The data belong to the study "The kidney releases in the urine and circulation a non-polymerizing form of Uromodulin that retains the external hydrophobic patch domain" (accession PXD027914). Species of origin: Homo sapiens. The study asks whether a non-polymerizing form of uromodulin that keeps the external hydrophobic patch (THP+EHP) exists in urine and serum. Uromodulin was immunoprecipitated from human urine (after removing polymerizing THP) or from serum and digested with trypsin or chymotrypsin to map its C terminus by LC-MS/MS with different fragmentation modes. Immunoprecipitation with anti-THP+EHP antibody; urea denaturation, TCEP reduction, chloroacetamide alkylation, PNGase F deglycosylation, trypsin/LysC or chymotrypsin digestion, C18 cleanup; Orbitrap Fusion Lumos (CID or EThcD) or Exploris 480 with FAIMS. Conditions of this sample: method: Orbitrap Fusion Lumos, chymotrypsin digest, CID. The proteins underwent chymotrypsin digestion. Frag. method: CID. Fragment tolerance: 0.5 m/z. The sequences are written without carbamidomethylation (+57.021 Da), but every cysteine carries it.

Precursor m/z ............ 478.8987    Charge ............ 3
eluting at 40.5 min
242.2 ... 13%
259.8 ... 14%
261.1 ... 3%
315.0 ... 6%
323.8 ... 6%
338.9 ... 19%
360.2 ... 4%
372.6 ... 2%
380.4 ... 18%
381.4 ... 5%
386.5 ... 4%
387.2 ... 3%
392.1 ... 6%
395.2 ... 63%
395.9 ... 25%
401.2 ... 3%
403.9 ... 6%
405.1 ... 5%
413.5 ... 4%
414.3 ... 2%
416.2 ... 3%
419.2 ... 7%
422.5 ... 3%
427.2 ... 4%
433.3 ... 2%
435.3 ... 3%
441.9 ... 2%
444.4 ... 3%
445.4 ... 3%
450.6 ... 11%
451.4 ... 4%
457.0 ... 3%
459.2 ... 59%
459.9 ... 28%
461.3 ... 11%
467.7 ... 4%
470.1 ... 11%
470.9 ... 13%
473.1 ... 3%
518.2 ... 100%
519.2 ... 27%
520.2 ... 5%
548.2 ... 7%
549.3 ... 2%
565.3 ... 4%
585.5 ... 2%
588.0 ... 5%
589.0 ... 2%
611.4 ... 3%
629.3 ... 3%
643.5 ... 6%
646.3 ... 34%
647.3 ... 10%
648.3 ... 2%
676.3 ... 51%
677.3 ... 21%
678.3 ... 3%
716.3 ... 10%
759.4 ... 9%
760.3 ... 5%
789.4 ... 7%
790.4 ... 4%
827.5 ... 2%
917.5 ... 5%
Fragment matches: y4^2+ 259.8; y5^2+ 323.8; b5^2+ 338.9; y6^2+ 380.4; b6^2+ 395.2; b3 401.2; b7^2+ 459.2; y4 518.2; y4 13C 519.2; b4 548.2; b4 13C 549.3; y5 646.3; y5 13C 647.3; b5 676.3; b5 13C 677.3; y6 759.4; y6 13C 760.3; b6 789.4; b6 13C 790.4; b7 917.5
Top hit: REDFQIQPRDM 99%
Modifications: none
Error: +1.5 ppm
Backbone bonds with an ion: 5 of 10
Protein match: Roundabout homolog 4 (ROBO4, Q8WZ75)
Location: 136-146
Precursor neutral mass: 1433.674 Da
Cleavage: one end was not made by the enzyme